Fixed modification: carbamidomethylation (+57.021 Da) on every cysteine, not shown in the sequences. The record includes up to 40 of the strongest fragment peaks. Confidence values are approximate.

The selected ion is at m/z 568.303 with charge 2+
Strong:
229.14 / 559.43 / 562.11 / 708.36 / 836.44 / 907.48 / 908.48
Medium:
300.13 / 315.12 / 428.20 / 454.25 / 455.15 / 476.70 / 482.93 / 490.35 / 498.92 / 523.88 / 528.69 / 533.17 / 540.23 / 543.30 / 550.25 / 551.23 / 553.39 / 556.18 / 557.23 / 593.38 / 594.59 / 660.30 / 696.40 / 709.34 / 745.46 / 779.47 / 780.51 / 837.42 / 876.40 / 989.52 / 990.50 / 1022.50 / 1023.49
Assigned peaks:
y5 593.38
y6 +D 708.36
y7 +A 779.47
y8 +G 836.44
y9 +A 907.48
y9 2+ 454.25
y10 +D 1022.50
b2 +ID 229.14
b3 +A 300.13
b5 +GA 428.20
b6 +D 543.30
b9 +GYL 876.40
b10 +L 989.52
p-H2O 2+ 559.43
y6 isotope 709.34
y7 isotope 780.51
y8 isotope 837.42
y9 isotope 908.48
b10 isotope 990.50
y10 isotope 1023.49
Best candidate: IDAGADGYLLK (prob. 0.99)
PTMs: none
Formula: C51H82N12O17
Calculated monoisotopic mass: 1134.5921 Da
Intensity explained: 69%
Neutral mass: 1134.591 Da

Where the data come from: The sample originates from Escherichia coli. Digestion: trypsin. Method used for fragmentation: CID. Fragment masses are of low resolution, good to about 0.5 m/z.